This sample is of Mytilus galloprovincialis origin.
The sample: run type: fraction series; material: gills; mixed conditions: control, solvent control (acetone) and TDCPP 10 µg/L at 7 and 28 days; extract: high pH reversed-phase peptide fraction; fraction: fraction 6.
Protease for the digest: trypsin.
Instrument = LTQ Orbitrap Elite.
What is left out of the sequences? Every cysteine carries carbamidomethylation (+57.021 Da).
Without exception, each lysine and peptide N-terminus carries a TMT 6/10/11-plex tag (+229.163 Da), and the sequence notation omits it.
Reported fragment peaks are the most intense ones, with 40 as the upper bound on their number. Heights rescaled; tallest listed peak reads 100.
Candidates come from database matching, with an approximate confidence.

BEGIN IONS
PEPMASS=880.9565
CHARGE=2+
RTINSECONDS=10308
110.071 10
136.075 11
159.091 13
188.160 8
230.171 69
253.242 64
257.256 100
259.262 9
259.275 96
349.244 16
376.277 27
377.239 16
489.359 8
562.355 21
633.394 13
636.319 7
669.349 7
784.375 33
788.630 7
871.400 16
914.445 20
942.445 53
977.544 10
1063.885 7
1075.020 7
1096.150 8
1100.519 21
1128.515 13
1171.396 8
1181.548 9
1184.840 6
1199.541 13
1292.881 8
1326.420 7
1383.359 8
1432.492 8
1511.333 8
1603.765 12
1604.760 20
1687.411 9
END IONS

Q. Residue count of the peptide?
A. 10 amino acid residues.

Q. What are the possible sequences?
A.
1. FYEDSAWAWK | very strong, 99%

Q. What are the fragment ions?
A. immonium Y (136.08), immonium W (159.09), whole tag (230.17), a1+ (349.24), y1+ (376.28), b1+ (377.24), y2+ (562.36), y3+ (633.39), b3+ (669.35), b4+ (784.38), b5+ (871.40), a6+ (914.45), b6+ (942.45), y6+ (977.54), b7+ (1128.52), b8-H2O+ (1181.55), b8+ (1199.54)

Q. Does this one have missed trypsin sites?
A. None.

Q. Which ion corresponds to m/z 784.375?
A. m/z: 784.375 | Ion: b4+ | Description: the first 4 residues (FYED), charge 1+

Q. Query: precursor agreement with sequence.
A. Calculation gives m/z 880.9561, hence an error of +0.5 ppm.

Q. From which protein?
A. CD109 antigen (MGAL_10B009140, A0A8B6GYA0), residues 751 to 760.